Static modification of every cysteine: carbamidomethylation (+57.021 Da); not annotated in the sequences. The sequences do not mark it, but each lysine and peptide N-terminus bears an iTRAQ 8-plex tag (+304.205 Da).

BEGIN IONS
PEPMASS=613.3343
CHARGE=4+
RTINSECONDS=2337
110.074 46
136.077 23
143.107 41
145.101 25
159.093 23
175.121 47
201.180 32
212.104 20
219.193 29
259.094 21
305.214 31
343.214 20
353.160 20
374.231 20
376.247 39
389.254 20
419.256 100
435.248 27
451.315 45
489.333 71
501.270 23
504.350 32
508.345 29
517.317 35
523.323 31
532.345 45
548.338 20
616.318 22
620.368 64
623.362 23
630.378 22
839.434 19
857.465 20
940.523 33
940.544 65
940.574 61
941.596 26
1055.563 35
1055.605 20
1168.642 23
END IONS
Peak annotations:
* 175.121 = y1+
* 343.214 = y3+
* 501.270 = y5+
* 376.247 = b1+
* 489.333 = b2+
* 620.368 = b3+
* 839.434 = y8-NH3+
* 305.214 = cleaved tag
Putative peptide: AIMIGDAMETGTVQINSAPAR [highly likely]
Chemical formula: C96[13C]7H176N29[15N]O34S2
Precursor mass error: +19.1 ppm
Matched intensity: 23%
Protein match: NADP-dependent glyceraldehyde-3-phosphate dehydrogenase (Ahy_B01g055207, A0A445AVK1)
Organism: Arachis hypogaea
Neutral mass: 2449.308 Da
Residues the ladder does not order: I4-N16, S17-A18, P19-A20

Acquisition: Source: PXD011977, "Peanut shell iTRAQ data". In terms of species, the sample is from Arachis hypogaea. Recorded for this sample: run type: fraction series; material: shell; extract: high-pH reversed-phase peptide fraction; itraq channels: mixed treatment conditions. Protease: trypsin. Spectra were acquired on TripleTOF 5600.